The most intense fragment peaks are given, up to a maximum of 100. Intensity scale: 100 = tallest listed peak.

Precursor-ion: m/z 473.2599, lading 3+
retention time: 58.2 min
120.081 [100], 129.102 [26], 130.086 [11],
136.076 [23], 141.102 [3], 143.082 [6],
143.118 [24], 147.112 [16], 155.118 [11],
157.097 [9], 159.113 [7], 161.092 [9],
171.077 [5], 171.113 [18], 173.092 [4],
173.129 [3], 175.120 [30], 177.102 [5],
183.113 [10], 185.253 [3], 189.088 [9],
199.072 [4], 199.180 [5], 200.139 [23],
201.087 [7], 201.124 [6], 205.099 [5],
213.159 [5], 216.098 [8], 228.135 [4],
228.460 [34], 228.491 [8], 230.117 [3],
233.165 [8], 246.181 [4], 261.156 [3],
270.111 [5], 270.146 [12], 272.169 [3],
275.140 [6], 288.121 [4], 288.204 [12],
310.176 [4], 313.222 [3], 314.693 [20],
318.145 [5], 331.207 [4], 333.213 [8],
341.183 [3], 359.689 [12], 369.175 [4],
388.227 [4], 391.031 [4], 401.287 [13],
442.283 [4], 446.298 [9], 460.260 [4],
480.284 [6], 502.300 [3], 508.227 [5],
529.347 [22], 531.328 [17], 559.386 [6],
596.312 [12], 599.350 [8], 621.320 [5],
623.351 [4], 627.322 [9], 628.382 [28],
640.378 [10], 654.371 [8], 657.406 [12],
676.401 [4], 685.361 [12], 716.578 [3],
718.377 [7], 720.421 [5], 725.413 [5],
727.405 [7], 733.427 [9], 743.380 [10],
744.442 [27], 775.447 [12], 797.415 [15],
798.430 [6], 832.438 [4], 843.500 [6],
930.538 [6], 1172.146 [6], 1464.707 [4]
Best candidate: STVAESVSQQILR
Probability: 99%
Competing matches: none in contention
Formula: C59H104N18O22; Theoretical neutral mass: 1416.7573 Da; Error: +0.4 ppm; Explained intensity: 21%; Backbone bonds with an ion: 9 of 12; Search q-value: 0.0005; Precursor neutral mass: 1416.758 Da; Stretches of unproven order: S1-T2, V3-E5
Marked peaks: 175.120 is y(1), 744.442 is y(6), 529.347 is y(4), 401.287 is y(3), 270.146 is b(3)-18, 657.406 is y(5), 288.204 is y(2), 640.378 is y(5)-17, 161.092 is a(2), 189.088 is b(2), 727.405 is y(6)-17, 930.538 is y(8), 843.500 is y(7), 171.077 is b(2)-18, 270.111 is internal-AES-18, 288.121 is internal-AES, 341.183 is b(4)-18

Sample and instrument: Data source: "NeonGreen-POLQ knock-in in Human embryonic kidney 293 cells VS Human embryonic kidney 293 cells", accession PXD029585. Taxonomy: Homo sapiens. Recorded for this sample: strain: HEK-293T; material: nuclear extract; extract: mNeonGreen-Trap immunoprecipitation. The digesting enzyme was trypsin. Fragmentation was carried out by HCD, with Orbitrap Exploris 480 as the instrument.